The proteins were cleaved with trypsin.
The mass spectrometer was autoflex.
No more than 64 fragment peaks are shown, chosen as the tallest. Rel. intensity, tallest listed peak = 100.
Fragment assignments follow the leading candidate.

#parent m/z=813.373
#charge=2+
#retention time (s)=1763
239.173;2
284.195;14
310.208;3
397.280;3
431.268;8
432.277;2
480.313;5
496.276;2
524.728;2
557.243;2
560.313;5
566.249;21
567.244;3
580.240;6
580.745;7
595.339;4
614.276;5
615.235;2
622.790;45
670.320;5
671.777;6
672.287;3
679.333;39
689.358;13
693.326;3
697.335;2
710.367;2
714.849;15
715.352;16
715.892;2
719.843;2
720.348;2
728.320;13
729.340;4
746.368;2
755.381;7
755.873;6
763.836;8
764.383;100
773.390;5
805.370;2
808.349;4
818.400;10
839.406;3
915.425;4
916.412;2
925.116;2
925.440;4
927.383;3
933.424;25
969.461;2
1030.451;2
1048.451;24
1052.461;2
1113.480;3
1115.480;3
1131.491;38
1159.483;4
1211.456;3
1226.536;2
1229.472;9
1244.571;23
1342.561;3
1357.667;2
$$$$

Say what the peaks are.
y3 (431.268), y4 (560.313), y5 (689.358), y6 (818.400), y7 (933.424), y8 (1048.451), y8^2+ (524.728), y9 (1229.472), y9^2+ (615.235), y10 (1342.561), y10^2+ (671.777), y11^2+ (728.320), y12^2+ (763.836), b3 (284.195), b4 (397.280), b6 (693.326), b7 (808.349), y7-18 (915.425), y7-17 (916.412), y8-18 (1030.451), y9-98 (1131.491), y9-18 (1211.456), y9-98^2+ (566.249), y10-98 (1244.571), y10-98^2+ (622.790), y11-98 (1357.667), y11-98^2+ (679.333), y12-98^2+ (714.849), b5-98 (480.313), b6-98 (595.339), b7-98 (710.367), b8-98 (839.406), precursor-98^2+ (764.383), y12-98^2+ isotope (715.352)

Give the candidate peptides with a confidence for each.
VAILT[Phospho]DDEEEQKR
Estimated probability: 99%
Runners-up: none

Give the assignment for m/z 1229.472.
m/z 1229.472 is identified as y9, representing the last 9 residues (TDDEEEQKR), charge 1+.

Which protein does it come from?
Major facilitator superfamily domain-containing protein 6 (MFSD6, Q6ZSS7), residues 6 to 18.